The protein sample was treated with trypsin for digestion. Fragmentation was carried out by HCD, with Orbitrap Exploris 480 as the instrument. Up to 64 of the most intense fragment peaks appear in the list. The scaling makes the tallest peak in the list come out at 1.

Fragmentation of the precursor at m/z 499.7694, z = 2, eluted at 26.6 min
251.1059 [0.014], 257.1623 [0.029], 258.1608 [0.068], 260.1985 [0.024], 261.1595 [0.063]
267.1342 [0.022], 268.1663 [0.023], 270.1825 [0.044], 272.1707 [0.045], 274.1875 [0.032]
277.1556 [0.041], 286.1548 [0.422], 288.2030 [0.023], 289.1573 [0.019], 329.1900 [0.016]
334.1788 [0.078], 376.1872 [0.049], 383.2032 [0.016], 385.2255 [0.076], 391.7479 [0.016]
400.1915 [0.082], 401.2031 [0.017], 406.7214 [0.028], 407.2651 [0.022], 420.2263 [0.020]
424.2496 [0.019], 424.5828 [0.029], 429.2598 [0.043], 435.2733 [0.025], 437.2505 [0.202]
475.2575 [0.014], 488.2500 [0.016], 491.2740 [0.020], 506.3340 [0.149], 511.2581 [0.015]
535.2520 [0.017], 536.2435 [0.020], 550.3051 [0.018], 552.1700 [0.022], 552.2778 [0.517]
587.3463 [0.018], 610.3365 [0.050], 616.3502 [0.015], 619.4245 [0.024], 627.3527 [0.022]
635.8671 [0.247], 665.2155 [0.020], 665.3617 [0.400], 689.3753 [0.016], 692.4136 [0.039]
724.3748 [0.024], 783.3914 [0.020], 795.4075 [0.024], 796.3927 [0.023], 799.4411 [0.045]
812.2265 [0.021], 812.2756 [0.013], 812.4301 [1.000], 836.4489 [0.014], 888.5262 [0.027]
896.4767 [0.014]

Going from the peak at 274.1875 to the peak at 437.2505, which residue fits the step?
Gap of 163.0630 observed, consistent with residue mass 163.0633 for tyrosine (Y).

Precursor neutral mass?
From (m/z − 1.00728) × 2 we get 997.524 Da.

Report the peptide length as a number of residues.
Length: 8 residues.

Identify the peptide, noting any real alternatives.
  SVFLDYVR	99%

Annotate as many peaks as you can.
y2 +VR (274.1875), y3 +Y (437.2505), y4 +D (552.2778), y5 +L (665.3617), y6 +F (812.4301), y6^2+ (406.7214), b3 +SVF (334.1788), y2-NH3 (257.1623), y3-NH3 (420.2263), y4-NH3 (535.2520), y6-NH3 (795.4075), int. FL (261.1595), int. FLD (376.1872), int. VFLD (475.2575)

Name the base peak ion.
At m/z 812.4301: y6, corresponding to the last 6 residues (FLDYVR), charge 1+.

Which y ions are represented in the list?
y2, y3, y4, y5 and y6.

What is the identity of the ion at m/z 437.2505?
The ion y3 gives the peak at m/z 437.2505; it corresponds to the last 3 residues (YVR), charge 1+.

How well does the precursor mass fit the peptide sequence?
Compared with the calculated m/z (499.7689), the error amounts to +1.0 ppm.